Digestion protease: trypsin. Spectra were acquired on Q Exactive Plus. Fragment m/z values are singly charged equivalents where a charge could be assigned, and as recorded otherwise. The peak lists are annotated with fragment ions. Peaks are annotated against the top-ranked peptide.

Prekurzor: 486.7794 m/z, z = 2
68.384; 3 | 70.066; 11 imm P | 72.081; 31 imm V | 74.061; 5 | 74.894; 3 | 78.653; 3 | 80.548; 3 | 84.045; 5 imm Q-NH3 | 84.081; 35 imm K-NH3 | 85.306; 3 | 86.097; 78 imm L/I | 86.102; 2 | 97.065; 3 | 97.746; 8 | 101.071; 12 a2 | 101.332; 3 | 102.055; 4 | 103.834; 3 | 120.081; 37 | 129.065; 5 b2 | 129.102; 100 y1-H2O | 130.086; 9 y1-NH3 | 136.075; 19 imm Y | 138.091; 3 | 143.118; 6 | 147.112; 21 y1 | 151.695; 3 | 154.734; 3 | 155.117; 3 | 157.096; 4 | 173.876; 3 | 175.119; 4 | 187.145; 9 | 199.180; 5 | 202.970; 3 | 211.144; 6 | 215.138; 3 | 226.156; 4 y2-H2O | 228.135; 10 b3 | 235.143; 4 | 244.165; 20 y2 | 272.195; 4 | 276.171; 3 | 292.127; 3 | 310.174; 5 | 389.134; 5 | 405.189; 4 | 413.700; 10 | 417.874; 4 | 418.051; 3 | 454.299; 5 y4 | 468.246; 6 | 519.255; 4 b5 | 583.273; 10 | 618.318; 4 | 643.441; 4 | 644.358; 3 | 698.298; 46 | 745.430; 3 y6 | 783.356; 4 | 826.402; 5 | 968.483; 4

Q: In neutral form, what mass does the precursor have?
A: It comes to 971.544 Da, via (m/z − 1.00728) × 2.

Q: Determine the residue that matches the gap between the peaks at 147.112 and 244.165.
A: Gap 97.053: proline (P), residue mass 97.053.

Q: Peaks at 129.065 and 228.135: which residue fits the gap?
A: With a residue mass of 99.068, valine (V) matches the gap of 99.070.

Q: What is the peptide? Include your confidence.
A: GAVYQPIPK (firm)

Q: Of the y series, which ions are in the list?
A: y1, y2, y4 and y6.

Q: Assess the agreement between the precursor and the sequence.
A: Against the calculated m/z of 486.7793, the error is +0.2 ppm.

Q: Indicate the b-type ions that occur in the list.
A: b2, b3 and b5.

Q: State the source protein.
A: Zinc-dependent metalloprotease (Fjoh_3800, A5FDB0), residues 624 to 632.